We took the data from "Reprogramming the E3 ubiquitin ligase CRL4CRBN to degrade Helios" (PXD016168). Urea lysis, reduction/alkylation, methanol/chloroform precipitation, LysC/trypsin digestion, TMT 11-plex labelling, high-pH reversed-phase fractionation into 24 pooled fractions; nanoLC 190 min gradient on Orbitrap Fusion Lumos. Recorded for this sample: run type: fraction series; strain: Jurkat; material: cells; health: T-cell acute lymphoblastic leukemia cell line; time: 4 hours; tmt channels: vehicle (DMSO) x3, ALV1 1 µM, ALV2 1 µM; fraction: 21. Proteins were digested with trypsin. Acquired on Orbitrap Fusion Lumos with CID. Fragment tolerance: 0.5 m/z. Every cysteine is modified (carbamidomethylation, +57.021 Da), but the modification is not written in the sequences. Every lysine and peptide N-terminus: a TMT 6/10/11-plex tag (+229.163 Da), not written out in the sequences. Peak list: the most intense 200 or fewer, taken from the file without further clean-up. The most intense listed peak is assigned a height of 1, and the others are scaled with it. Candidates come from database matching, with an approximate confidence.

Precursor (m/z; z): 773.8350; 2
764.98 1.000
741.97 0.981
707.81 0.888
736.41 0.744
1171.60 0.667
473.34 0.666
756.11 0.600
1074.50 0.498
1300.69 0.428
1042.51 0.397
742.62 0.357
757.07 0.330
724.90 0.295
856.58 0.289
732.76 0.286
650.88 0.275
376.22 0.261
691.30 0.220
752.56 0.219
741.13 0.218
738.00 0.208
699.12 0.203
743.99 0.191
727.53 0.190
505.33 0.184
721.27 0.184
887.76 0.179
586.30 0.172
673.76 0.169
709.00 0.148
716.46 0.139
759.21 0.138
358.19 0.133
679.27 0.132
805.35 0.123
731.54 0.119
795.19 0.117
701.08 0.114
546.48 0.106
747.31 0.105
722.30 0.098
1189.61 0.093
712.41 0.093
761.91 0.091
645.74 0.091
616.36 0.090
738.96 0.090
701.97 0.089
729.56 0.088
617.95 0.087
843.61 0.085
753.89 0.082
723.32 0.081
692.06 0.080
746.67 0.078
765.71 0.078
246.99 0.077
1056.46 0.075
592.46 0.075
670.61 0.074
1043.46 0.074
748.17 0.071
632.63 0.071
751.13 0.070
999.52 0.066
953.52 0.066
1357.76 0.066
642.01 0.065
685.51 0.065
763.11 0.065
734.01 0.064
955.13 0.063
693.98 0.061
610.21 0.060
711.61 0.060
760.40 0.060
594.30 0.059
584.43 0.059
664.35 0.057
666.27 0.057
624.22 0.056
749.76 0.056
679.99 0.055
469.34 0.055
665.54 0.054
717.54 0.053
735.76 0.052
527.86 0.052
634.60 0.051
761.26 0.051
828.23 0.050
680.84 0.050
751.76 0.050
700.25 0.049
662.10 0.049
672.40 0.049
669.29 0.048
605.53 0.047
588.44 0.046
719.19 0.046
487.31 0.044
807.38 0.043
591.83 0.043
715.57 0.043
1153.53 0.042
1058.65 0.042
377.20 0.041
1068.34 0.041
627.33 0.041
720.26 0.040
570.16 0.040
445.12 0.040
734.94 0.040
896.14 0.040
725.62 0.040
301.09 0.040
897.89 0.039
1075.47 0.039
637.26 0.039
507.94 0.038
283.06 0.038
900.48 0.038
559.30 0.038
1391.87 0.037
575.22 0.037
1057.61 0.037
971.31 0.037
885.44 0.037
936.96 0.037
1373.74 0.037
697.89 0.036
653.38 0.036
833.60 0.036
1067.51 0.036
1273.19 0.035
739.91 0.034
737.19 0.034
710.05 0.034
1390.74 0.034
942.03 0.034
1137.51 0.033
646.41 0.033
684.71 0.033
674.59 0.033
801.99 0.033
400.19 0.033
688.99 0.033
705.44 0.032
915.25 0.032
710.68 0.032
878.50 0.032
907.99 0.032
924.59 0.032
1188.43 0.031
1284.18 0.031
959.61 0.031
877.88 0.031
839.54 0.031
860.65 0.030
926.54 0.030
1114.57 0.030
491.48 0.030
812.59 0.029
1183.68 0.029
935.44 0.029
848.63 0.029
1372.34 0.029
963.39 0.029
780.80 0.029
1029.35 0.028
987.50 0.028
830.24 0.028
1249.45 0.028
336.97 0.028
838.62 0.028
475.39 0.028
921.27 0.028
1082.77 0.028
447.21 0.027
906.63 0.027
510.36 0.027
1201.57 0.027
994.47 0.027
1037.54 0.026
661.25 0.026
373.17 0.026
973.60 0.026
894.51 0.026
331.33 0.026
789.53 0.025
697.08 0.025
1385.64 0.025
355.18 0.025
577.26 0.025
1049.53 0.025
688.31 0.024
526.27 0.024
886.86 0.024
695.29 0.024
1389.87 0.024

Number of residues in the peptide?
The peptide is 13 residues long.

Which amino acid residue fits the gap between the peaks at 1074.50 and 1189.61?
With a residue mass of 115.03, aspartate (D) matches the gap of 115.11.

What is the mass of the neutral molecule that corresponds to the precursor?
1545.655 Da, obtained as 2 × (m/z − 1.00728).

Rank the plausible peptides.
QDPGDNWEEGGGG
ID confidence: 99%

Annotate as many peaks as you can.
[(376.22, "y5"), (505.33, "y6"), (691.30, "y7"), (805.35, "y8"), (1074.50, "y11"), (1189.61, "y12"), (473.34, "b2"), (627.33, "b4"), (742.62, "b5"), (856.58, "b6"), (1042.51, "b7"), (1171.60, "b8"), (1300.69, "b9"), (1056.46, "y11-H2O"), (358.19, "y5-H2O or b1"), (764.98, "precursor-H2O(2+)"), (377.20, "y5+i"), (1043.46, "b7+i"), (1057.61, "y11-H2O+i"), (1075.47, "y11+i")]

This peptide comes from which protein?
Protein CDV3 homolog (CDV3, Q9UKY7), residues 118 to 130.

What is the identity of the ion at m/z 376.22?
That peak, m/z 376.22, is y5: the last 5 residues (EGGGG), charge 1+.

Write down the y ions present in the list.
y5, y6, y7, y8, y11 and y12.